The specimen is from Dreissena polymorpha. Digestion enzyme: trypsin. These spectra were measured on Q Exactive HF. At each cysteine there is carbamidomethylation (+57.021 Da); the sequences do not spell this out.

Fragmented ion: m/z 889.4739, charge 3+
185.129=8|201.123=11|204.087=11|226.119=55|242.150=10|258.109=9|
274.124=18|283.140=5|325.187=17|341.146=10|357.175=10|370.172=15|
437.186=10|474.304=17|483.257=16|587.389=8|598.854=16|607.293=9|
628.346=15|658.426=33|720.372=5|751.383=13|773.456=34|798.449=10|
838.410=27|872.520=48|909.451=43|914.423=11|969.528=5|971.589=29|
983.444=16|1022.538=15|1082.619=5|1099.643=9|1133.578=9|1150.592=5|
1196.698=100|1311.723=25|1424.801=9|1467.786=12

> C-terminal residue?
Arginine (R).

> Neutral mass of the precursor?
2665.400 Da [(m/z − 1.00728) × 3].

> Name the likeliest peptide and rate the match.
1. SGPQISSEGASIQIDPQVVDAISLVR (0.99)

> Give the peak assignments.
185.13 internal AI, 201.12 internal IS, 226.12 internal PQ, 242.15 internal QI, 258.11 internal EGA, 283.14 internal GPQ, 325.19 internal PQV, 341.15 internal DPQ, 357.18 internal QID, 370.17 b_4, 474.30 y_4, 483.26 b_5, 587.39 y_5, 598.85 y_11(2+), 658.43 y_6, 773.46 y_7, 872.52 y_8, 914.42 b_10, 971.59 y_9, 983.44 b_11-H2O, 1082.62 y_10-NH3, 1099.64 y_10, 1196.70 y_11, 1311.72 y_12, 1424.80 y_13

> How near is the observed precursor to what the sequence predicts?
Calculated m/z 889.4714 implies an error of +2.8 ppm.